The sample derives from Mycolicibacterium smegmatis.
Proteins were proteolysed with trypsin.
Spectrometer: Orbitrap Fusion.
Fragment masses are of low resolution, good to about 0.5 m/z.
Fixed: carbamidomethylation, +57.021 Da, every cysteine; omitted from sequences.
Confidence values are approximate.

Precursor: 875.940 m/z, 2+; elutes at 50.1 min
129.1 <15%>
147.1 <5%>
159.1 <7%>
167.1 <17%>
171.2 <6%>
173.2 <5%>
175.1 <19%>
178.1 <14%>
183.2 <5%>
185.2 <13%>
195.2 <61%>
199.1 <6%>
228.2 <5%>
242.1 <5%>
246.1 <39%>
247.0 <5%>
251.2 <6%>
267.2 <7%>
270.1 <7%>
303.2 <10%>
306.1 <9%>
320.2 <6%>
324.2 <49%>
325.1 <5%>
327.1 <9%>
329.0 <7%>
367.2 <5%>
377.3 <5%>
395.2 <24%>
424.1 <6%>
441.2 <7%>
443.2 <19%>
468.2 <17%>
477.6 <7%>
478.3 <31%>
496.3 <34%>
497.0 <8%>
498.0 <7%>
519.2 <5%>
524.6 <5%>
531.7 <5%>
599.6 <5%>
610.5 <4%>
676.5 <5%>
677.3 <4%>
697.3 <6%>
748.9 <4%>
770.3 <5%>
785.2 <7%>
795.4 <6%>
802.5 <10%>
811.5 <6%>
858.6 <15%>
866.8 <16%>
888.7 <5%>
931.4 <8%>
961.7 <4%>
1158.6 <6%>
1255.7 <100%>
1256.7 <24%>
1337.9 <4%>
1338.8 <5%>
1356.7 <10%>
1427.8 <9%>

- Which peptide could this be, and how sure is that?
  GHEATPGAVESLAGLDAR, confident

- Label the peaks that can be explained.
  167.1 a2
175.1 y1
178.1 b2-NH3
195.2 b2
228.2 y2-H2O
246.1 y2
306.1 b3-H2O
324.2 b3
367.2 a4
377.3 b4-H2O
395.2 b4
468.2 a5
478.3 b5-H2O
496.3 b5
802.5 y8
866.8 p-H2O 2+
1158.6 y12
1255.7 y13
1256.7 y13 M+1
1338.8 y14-H2O
1356.7 y14
1427.8 y15

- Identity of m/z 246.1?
  m/z 246.1: y2, the last 2 residues (AR), charge 1+.